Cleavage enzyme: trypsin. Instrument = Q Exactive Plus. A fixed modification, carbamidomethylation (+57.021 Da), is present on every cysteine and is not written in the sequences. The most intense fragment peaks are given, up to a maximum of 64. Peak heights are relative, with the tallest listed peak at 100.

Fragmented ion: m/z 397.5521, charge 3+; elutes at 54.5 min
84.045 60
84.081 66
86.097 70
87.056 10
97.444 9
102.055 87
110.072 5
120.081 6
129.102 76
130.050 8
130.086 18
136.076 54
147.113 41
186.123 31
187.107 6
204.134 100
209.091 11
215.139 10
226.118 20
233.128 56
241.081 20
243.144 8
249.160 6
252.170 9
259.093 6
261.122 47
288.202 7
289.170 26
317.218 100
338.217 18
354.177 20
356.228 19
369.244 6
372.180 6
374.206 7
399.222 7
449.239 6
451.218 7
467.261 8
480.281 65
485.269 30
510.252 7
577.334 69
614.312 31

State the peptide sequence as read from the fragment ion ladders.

The neutral mass of the precursor (m/z 397.5521, 3+) is 1189.634 Da.

For the y series, read from the C-terminus and start from water plus a proton (19.018):
y1 147.113: +128.095 = K
y2 204.134: +57.021 = G
y3 317.218: +113.084 = L/I
y4 480.281: +163.063 = Y
y5 577.334: +97.053 = P
Subtract the last y ion from the whole peptide (MH+): 613.31 = a stretch of undetermined residues

b series | from N-terminus | start H+ (1.007):
b2 243.144: +242.137 = a gap, perhaps E + L/I, or K + N
b3 356.228: +113.084 = L/I
b4 485.269: +129.041 = E
b5 614.312: +129.043 = E

Sequence with mass gaps: <gap 242.137>LEEPYLGK. Each L may be isoleucine.

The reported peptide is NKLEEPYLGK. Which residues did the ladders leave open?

NK weighs 242.138, for the gap of 242.137.
The whole peptide comes to 1189.634 Da, against 1189.634 measured.

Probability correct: 99%
Ions assigned: 147.113 (y1), 204.134 (y2), 317.218 (y3), 480.281 (y4), 577.334 (y5), 289.170 (y5^2+), 243.144 (b2), 356.228 (b3), 485.269 (b4), 614.312 (b5), 129.102 (y1-H2O), 130.086 (y1-NH3), 186.123 (y2-H2O), 187.107 (y2-NH3), 226.118 (b2-NH3), 338.217 (b3-H2O), 467.261 (b4-H2O), 87.056 (a1), 233.128 (int(PY-CO)), 241.081 (int(EE-H2O)), 259.093 (int(EE)), 261.122 (int(PY)), 374.206 (int(PYL)), 84.045 (immonium E-H2O), 84.081 (immonium K-NH3), 86.097 (immonium L/I), 102.055 (immonium E), 136.076 (immonium Y)